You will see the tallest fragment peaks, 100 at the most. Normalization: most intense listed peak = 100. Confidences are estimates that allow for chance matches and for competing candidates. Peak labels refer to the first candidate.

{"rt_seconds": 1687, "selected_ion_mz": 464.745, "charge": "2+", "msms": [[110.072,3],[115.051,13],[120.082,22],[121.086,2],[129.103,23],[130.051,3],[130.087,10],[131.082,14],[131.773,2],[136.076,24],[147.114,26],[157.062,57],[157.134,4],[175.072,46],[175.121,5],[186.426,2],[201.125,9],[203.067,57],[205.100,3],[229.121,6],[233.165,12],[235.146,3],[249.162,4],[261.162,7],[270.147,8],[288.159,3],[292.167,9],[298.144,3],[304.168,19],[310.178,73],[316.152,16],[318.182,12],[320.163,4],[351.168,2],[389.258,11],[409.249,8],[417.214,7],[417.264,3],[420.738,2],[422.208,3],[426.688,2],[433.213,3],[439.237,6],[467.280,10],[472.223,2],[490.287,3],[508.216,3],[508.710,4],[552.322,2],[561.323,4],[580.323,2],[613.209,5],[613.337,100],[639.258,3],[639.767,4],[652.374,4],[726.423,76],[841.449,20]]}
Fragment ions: 120.082 Imm-F, 121.086 Imm-F+i, 129.103 y_1-H2O, 130.087 y_1-NH3, 136.076 Imm-Y, 147.114 y_1, 175.072 a_2, 201.125 int. DL-CO, 203.067 b_2, 205.100 int. FG, 229.121 int. DL, 233.165 int. LF-CO, 261.162 int. LF, 288.159 a_3, 292.167 y_2-H2O, 298.144 b_3-H2O, 304.168 int. FGV, 310.178 y_2, 316.152 b_3, 318.182 int. LFG, 320.163 int. GVY, 409.249 y_3, 433.213 int. DLFG, 613.337 y_5, 726.423 y_6, 841.449 y_7
Sequence: SDLFGVYK
Confidence: confident
Other possibilities: none found
Modified residues: none
Bonds covered: 6 of 7
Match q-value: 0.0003
Neutral mass: 927.475 Da

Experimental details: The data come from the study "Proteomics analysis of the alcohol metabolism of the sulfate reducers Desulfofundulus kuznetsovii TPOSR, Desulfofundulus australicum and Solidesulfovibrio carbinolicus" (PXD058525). Sample details: material: cells; genotype: wild type; treatment: electron donor: methanol; dose: 20 mM; medium: sulfate basal medium with cobalt and vitamin B12; time: mid-exponential phase. Digestion was done with trypsin. These are HCD spectra acquired on Orbitrap Exploris 480.